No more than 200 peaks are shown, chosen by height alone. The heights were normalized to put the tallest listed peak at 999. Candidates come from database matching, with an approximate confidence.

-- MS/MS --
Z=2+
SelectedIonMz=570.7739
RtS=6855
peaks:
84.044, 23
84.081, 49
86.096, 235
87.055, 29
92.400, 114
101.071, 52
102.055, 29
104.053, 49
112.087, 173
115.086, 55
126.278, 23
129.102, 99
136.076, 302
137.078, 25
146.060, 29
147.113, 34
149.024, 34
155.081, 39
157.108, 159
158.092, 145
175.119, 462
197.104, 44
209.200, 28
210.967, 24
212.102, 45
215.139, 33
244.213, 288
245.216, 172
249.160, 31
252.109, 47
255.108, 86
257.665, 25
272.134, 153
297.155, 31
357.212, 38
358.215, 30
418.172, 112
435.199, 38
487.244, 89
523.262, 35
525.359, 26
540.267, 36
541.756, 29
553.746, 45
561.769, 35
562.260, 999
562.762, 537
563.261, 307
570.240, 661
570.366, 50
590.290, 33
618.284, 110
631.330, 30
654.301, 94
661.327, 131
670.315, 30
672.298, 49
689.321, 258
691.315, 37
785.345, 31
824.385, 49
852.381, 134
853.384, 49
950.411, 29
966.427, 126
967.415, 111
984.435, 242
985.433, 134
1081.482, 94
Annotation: 175.119 y1, 523.262 y4, 654.301 y5, 785.345 y6, 984.435 y9, 487.244 b5, 618.284 b6, 689.321 b7, 852.381 b8, 966.427 b9, 157.108 y1-H2O, 158.092 y1-NH3, 272.134 y2-NH3, 435.199 y3-NH3, 967.415 y9-NH3, 197.104 b2-NH3, 672.298 b7-NH3, 590.290 a6, 661.327 a7, 824.385 a8, 561.769 precursor-H2O++, 562.260 precursor-NH3++, 87.055 immonium N, 104.053 immonium M, 112.087 immonium R-NH3, 136.076 immonium Y, 137.078 immonium Y 13C, 562.762 precursor-NH3++ 13C, 563.261 precursor-NH3++ 13C2, 853.384 b8 13C, 985.433 y9 13C
Ranked matches:
1) RGAAMMAYNR (prob. 0.99)
Mods: none; Molecular formula: C46H77N17O13S2; Calculated monoisotopic mass: 1139.5328 Da; Observed mass: 1139.533 Da

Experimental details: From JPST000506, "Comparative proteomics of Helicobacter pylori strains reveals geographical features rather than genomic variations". Recorded for this sample: organism: Helicobacter pylori. The digest was prepared with trypsin.